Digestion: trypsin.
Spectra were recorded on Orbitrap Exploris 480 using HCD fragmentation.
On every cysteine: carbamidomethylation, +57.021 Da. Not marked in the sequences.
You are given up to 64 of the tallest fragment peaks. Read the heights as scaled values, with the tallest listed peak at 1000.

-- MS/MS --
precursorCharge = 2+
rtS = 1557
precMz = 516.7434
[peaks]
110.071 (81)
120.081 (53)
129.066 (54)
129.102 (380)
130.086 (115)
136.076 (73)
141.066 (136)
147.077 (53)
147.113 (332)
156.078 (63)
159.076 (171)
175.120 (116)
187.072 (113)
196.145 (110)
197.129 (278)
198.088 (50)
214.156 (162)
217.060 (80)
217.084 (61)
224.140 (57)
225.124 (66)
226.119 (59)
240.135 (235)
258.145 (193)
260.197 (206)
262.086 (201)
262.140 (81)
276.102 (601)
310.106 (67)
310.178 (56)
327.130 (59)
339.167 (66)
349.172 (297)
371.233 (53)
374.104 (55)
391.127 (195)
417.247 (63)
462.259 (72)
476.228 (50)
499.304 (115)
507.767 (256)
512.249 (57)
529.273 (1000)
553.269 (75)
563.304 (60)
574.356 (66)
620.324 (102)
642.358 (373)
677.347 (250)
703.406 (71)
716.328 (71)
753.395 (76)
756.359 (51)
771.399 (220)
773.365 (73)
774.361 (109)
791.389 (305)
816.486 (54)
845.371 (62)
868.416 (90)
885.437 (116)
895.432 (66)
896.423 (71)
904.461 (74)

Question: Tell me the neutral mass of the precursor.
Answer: 1031.472 Da, the result of (m/z minus 1.00728) times 2.

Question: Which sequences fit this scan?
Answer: M[Oxidation]NELPQER [99%]

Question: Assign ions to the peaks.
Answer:
175.120 y1
198.088 b2-CH4SO
262.086 b2
327.130 b3-CH4SO
374.104 b3-NH3
391.127 b3
512.249 y4-NH3
529.273 y4
642.358 y5
753.395 y6-H2O
771.399 y6
868.416 y7-NH3
885.437 y7

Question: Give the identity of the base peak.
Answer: Identity of m/z 529.273: y4 - the last 4 residues (PQER), charge 1+.

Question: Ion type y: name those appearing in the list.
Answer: y1, y4, y5, y6 and y7.